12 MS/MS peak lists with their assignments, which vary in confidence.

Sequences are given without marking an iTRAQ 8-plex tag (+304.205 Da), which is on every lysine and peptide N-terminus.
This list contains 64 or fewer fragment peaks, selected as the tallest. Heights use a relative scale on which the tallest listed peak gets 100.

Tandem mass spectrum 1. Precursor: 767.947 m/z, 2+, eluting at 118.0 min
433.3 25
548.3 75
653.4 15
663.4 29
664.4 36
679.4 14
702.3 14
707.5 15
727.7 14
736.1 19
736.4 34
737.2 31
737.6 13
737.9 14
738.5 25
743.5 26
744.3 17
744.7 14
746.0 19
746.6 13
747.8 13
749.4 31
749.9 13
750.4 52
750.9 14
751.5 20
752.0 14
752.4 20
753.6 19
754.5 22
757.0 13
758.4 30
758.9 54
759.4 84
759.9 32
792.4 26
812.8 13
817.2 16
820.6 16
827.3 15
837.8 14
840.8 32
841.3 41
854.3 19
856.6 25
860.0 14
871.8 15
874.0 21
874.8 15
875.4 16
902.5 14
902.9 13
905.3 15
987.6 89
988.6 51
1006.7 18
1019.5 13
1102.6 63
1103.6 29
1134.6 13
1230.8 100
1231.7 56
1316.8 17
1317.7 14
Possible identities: {"QDMLTLQIIR": 0.98}
Labelled peaks:
- b1, 433.3
- b2, 548.3
- b3, 679.4
- y6, 743.5
- p-H2O^2+, 759.4
- b4, 792.4
- y7, 856.6
- y8, 987.6
- y8 isotope, 988.6
- b6, 1006.7
- y9, 1102.6
- y9 isotope, 1103.6
- b7, 1134.6

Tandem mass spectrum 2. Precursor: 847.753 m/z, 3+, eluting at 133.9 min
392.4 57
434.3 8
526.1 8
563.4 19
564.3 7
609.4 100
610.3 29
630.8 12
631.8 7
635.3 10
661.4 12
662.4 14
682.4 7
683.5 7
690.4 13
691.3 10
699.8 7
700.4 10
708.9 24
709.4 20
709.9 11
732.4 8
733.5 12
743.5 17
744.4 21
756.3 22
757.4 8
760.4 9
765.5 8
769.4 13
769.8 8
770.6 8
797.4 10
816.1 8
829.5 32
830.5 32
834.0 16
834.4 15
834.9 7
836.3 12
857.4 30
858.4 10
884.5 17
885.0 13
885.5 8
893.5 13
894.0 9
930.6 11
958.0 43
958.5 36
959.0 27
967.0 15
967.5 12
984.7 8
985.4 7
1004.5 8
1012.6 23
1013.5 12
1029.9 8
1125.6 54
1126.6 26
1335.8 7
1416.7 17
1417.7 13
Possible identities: {"ESLYSQLPIDSFTM[Oxidation]PSYSR": 0.99}
Labelled peaks:
- b1, 434.3
- y5, 609.4
- y5 isotope, 610.3
- y12-H2O^2+, 699.8
- y12^2+, 708.9
- y6, 756.3
- y6 isotope, 757.4
- b11-H2O^2+, 760.4
- y13^2+, 765.5
- b11^2+, 769.4
- b4, 797.4
- y14^2+, 829.5
- b12-H2O^2+, 834.0
- y7, 857.4
- y7 isotope, 858.4
- b5, 884.5
- b13^2+, 893.5
- b14-H2O^2+, 958.0
- b14^2+, 967.0
- y8, 1004.5
- b6, 1012.6
- b6 isotope, 1013.5
- b7, 1125.6
- b7 isotope, 1126.6
- b9, 1335.8
- y12, 1416.7
- y12 isotope, 1417.7

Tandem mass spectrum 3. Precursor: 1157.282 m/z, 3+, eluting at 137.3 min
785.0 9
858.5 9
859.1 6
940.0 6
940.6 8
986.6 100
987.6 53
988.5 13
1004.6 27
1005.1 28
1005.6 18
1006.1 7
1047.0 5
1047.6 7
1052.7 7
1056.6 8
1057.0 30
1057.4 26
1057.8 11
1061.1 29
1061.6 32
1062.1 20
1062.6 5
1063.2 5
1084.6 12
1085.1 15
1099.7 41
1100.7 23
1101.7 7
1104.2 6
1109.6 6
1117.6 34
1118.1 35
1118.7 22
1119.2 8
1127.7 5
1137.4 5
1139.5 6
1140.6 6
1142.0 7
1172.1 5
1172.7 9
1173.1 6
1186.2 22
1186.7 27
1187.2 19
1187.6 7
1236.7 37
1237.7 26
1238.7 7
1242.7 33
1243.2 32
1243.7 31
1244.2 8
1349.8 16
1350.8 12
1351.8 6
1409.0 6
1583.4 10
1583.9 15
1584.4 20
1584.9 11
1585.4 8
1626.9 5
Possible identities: {"FNKEQQNAFYEILHLPNLTEEQR": 0.90}
Labelled peaks:
- b8^2+, 785.0
- b9^2+, 858.5
- b10^2+, 940.0
- y8, 986.6
- y8 isotope, 987.6
- b11^2+, 1004.6
- b21^3+, 1057.0
- b12^2+, 1061.1
- y9, 1099.7
- y9 isotope, 1100.7
- b13^2+, 1117.6
- b4, 1127.7
- y19^2+, 1172.1
- b14^2+, 1186.2
- y10, 1236.7
- y10 isotope, 1237.7
- b15^2+, 1242.7
- y11, 1349.8
- y11 isotope, 1350.8
- b21^2+, 1584.4

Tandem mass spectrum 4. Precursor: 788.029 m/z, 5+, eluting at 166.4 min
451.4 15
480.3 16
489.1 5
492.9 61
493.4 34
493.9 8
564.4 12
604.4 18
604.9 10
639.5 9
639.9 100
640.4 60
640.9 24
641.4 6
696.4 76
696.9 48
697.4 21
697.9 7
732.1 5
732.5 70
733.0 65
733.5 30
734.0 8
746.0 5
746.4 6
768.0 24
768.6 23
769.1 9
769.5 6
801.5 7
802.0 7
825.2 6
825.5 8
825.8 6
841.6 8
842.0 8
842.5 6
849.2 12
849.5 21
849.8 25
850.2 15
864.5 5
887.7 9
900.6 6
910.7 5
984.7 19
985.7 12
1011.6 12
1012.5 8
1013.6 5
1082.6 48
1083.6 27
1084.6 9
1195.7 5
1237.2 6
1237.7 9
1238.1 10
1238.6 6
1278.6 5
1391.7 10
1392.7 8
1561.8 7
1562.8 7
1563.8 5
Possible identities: {"TEADTEQQALPLPDLAEQFAPPDVAPPLLIK": 0.90}
Labelled peaks:
- y1, 451.4
- y6^2+, 492.9
- y2, 564.4
- b9^2+, 639.9
- b10^2+, 696.4
- y11^2+, 732.5
- y12^2+, 768.0
- y13^2+, 841.6
- b13^2+, 850.2
- y5, 887.7
- y6, 984.7
- y6 isotope, 985.7
- b20^2+, 1237.2
- b9, 1278.6
- b10 or b23^2+, 1391.7

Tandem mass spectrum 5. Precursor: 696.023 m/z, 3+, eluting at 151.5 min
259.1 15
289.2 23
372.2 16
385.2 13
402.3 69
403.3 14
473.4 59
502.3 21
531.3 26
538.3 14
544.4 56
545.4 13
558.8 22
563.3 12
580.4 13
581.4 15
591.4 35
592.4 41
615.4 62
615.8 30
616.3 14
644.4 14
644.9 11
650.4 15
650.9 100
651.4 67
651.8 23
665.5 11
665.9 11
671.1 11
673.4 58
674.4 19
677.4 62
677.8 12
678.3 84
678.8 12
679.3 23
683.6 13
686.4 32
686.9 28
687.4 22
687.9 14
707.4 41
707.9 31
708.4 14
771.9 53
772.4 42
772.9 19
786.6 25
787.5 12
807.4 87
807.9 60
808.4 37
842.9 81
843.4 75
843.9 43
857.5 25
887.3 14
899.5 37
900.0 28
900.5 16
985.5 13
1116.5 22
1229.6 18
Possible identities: {"MYEQEMIAIEAAINR": 0.99}
Labelled peaks:
- y2, 289.2
- y3, 402.3
- y3 isotope, 403.3
- y4, 473.4
- y5, 544.4
- y5 isotope, 545.4
- b2-H2O, 581.4
- b7^2+, 615.4
- b8^2+, 650.9
- y6, 673.4
- y6 isotope, 674.4
- b9^2+, 707.4
- b10^2+, 771.9
- y7, 786.6
- y7 isotope, 787.5
- b11^2+, 807.4
- b12^2+, 842.9
- y8, 857.5
- b13^2+, 899.5
- b5, 985.5
- b6, 1116.5
- b7, 1229.6

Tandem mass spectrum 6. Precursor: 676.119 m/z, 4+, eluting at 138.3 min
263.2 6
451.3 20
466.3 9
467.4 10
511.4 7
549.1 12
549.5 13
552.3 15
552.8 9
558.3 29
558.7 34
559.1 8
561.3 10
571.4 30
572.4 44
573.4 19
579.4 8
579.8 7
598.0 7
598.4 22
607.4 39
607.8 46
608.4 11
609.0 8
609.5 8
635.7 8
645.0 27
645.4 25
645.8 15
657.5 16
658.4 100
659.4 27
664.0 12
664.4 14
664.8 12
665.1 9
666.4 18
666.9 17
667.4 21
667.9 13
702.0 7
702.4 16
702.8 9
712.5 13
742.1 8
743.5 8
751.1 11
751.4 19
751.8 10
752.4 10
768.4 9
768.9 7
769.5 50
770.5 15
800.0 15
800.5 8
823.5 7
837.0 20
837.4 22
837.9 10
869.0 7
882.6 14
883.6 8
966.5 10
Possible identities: {"ESGQLFHIDFGHFLGNFK": 0.99}
Labelled peaks:
- y1, 451.3
- b12^3+, 558.7
- y12^3+, 579.4
- y2, 598.4
- b13^3+, 607.4
- b9^2+ or y14^3+, 666.4
- y3, 712.5
- y10^2+, 743.5
- b11^2+, 768.4
- y4, 769.5
- y4 isotope, 770.5
- y11^2+, 800.0
- b12^2+, 837.0
- y5, 882.6
- y5 isotope, 883.6
- b6, 966.5

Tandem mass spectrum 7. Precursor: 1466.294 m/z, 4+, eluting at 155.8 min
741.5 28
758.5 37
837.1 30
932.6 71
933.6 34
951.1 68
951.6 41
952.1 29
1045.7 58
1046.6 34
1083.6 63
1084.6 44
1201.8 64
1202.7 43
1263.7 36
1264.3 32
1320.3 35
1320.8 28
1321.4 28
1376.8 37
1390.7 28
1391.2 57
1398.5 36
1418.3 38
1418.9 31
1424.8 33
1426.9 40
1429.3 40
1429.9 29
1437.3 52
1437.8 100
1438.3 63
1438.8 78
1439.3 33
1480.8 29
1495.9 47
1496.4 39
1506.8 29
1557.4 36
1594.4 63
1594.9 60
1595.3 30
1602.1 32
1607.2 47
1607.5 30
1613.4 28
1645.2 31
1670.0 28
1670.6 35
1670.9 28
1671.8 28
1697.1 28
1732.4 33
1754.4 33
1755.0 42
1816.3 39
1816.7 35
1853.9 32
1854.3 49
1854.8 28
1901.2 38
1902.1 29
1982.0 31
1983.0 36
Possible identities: no reliable match

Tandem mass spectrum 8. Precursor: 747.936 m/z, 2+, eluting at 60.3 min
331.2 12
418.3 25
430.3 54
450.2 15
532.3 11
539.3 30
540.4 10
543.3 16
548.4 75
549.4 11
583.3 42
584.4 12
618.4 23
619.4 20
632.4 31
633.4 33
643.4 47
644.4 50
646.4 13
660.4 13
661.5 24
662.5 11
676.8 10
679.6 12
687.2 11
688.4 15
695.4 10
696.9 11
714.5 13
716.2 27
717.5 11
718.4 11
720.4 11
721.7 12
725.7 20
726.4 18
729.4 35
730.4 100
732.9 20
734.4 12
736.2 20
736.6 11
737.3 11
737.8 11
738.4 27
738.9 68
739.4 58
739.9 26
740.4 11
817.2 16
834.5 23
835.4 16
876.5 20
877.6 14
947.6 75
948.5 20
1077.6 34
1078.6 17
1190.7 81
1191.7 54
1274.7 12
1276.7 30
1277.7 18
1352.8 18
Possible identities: {"LNESQAPK": 0.50}
Labelled peaks:
- b1, 418.3
- b2, 532.3
- y7^2+, 539.3
- y2, 548.4
- y2 isotope, 549.4
- y3, 619.4
- a3, 633.4
- b3-H2O, 643.4
- b3-NH3, 644.4
- b3, 661.5
- b3 isotope, 662.5
- a4, 720.4
- b4-H2O or y4-NH3, 730.4
- p-H2O^2+, 738.9
- y5, 834.5
- y5 isotope, 835.4
- b5, 876.5
- b5 isotope, 877.6
- b6, 947.6
- b6 isotope, 948.5
- y7, 1077.6
- y7 isotope, 1078.6

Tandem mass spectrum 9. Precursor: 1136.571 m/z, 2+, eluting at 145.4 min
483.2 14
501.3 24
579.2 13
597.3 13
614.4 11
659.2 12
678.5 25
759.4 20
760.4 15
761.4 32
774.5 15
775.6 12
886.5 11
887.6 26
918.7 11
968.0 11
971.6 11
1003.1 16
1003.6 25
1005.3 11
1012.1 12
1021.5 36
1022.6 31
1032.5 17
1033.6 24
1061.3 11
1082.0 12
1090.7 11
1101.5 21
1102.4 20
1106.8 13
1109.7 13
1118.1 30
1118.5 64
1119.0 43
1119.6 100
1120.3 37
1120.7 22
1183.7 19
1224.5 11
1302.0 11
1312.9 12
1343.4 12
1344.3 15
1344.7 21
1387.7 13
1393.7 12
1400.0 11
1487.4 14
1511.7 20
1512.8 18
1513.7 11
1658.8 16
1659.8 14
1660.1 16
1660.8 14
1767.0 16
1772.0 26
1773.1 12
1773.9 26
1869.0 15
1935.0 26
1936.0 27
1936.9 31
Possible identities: none found

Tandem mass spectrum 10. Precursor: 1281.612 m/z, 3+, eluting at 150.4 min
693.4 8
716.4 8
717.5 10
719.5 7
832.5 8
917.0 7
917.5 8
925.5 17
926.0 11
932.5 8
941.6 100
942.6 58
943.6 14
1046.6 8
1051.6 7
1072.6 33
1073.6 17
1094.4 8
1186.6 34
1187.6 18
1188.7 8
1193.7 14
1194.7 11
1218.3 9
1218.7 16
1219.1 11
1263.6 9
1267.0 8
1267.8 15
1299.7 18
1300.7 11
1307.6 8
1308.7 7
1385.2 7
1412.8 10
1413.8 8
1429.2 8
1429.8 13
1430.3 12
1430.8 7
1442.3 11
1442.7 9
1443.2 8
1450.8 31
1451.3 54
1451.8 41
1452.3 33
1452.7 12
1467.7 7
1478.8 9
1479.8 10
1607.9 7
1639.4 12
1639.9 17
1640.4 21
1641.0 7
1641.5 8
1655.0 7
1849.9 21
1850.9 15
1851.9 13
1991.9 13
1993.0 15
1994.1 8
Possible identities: not identified

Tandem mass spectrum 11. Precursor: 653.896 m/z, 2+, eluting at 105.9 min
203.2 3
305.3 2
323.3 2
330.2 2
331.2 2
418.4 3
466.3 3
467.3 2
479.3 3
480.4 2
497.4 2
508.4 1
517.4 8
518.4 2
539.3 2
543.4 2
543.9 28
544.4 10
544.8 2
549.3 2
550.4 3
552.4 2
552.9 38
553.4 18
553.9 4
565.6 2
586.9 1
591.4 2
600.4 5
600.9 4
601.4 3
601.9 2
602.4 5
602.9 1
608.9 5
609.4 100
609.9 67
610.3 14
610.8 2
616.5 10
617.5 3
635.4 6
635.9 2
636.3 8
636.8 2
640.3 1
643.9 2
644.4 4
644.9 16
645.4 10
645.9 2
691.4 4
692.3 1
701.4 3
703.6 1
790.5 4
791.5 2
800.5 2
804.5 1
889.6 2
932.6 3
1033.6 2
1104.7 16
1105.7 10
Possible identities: {"LVVSTQTALA": 0.90}
Labelled peaks:
- y2, 203.2
- b1, 418.4
- b2, 517.4
- b2 isotope, 518.4
- b3, 616.5
- b3 isotope, 617.5
- p-H2O^2+, 644.9
- y7, 691.4
- y7 isotope, 692.3
- y8, 790.5
- y8 isotope, 791.5
- b5, 804.5
- b6, 932.6
- b7, 1033.6
- b8, 1104.7
- b8 isotope, 1105.7

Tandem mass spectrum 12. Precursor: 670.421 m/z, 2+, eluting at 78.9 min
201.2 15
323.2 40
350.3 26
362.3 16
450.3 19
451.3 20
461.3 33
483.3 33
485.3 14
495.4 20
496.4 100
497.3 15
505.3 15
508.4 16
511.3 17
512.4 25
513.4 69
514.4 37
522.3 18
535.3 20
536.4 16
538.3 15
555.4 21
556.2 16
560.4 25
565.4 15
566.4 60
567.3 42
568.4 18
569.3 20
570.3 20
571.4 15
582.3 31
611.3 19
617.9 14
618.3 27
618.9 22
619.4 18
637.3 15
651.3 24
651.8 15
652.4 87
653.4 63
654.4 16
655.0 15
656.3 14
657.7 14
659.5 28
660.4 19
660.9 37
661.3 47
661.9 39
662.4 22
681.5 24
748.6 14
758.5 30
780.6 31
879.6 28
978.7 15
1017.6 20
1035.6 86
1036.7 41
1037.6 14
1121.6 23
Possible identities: {"GVVVVMK": 0.75}
Labelled peaks:
- b1, 362.3
- y1, 451.3
- b2, 461.3
- b3, 560.4
- y2, 582.3
- b4, 659.5
- p-H2O^2+, 661.3
- y3, 681.5
- b5, 758.5
- y4, 780.6
- y5, 879.6
- y6, 978.7

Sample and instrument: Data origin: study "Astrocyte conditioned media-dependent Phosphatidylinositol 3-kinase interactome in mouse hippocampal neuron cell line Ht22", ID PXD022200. Organism(s): Mus musculus. The sample: strain: Ht22; material: cells; extract: PI3K p85 immunoprecipitate; mixed channels: astrocyte conditioned media x3, cell-free media x3, blocking-peptide negative control. Proteins were subjected to digestion with trypsin. The peptide ions were fragmented by CID; the mass spectrometer was Orbitrap Fusion. Expect fragment mass errors of up to 0.5 m/z.